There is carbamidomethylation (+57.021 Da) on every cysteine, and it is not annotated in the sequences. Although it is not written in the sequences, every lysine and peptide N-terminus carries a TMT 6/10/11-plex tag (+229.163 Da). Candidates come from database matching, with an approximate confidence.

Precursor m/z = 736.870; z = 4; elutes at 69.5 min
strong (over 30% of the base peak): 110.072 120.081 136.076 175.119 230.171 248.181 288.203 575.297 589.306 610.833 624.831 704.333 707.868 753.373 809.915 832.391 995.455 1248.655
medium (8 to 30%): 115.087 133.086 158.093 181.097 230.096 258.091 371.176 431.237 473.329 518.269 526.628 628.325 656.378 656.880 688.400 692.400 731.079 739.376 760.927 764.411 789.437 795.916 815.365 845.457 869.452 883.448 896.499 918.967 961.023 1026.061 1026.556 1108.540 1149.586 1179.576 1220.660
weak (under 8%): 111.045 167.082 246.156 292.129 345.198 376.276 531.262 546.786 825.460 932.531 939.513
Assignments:
y1 +R: 175.119
y2 +A: 246.156
y4 +GQ: 431.237
y5 +S: 518.269
y6 +A: 589.306
y7 +D: 704.333
y8 +Q: 832.391
y9 +Y: 995.455
y10 +I: 1108.540
y11 +A: 1179.576
b7 2+: 546.786
b8 +G: 1149.586
b8 2+: 575.297
b9 +V: 1248.655
b9 2+: 624.831
b11 2+ +PC: 753.373
b12 2+ +L: 809.915
b13 2+ +F: 883.448
b14 2+ +A: 918.967
y1-NH3: 158.093
y8-NH3: 815.365
a9: 1220.660
internal PC-CO: 230.096
internal PC: 258.091
internal YQ: 292.129
internal PCL: 371.176
immonium F: 120.081
immonium Y: 136.076
tag ion: 230.171
Sequence: RTYEQGQGVPCLFAIYQDASGQAR
Certainty: very high, 99%
PTMs: only the fixed ones
Molecular formula: C125[13C]4H199N36[15N]O40S
Explained intensity: 62%
Cleavages seen: 15 of 23
Order not fixed by the main ion series: R1-Q7, P10-C11, G21-Q22
Probably co-isolated: DADRVIGLLEAHGITEIR, charge 3, m/z 736.42; its peaks: y2 288.203, b3 531.262, y6 688.400, y7 825.460, y8 896.499

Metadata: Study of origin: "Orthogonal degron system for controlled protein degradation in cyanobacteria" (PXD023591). Derived from Synechococcus elongatus PCC 7942 = FACHB-805. Conditions of this sample: strain: PCC 7942; method: TMT labelling, nanoLC-MS/MS Q Exactive HF-X, HCD DDA; mixed conditions: uninduced, 2 h induced, 4 h induced degron system (3 replicates each). The enzyme used for digestion was trypsin.